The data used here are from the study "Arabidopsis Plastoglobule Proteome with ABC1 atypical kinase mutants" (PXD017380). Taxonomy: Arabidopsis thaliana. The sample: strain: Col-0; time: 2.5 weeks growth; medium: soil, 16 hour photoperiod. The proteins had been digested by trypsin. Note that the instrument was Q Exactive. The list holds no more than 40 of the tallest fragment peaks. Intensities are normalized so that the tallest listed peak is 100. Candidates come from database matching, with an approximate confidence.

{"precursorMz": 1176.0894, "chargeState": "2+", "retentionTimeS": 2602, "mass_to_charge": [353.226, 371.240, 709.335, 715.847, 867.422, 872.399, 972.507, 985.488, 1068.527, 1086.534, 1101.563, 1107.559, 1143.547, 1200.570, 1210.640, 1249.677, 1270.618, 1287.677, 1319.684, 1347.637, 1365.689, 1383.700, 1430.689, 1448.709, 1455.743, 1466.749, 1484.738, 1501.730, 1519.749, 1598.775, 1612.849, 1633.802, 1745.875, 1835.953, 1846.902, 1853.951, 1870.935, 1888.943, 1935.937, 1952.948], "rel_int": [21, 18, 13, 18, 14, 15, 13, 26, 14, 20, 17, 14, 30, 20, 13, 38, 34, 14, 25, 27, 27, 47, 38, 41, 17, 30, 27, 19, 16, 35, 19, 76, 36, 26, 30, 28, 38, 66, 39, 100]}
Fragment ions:
| m/z | ion |
|---|---|
| 709.34 | int PIVM[Oxidation]HD |
| 867.42 | y9+ |
| 1107.56 | b10+ |
| 1270.62 | b11+ |
| 1365.69 | b12-H2O+ |
| 1383.70 | b12+ |
| 1466.75 | b13-H2O+ |
| 1484.74 | b13+ |
| 1598.78 | b15+ |
| 1745.88 | b16+ |
| 1846.90 | b17+ |
| 1853.95 | b18-CH4SO+ |
| 1888.94 | y18-CH4SO+ |
| 1935.94 | y18-NH3+ |
| 1952.95 | y18+ |
Suggested sequence: ELGVPIVM[Oxidation]HDYLTGGFTANTSL
Match confidence: fairly confident
Error: +5.4 ppm; Explained intensity: 47%; Bond coverage: 8 of 21; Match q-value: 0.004; Neutral mass: 2350.164 Da; Stretches of unproven order: E1-V4, P5-D10, A18-L22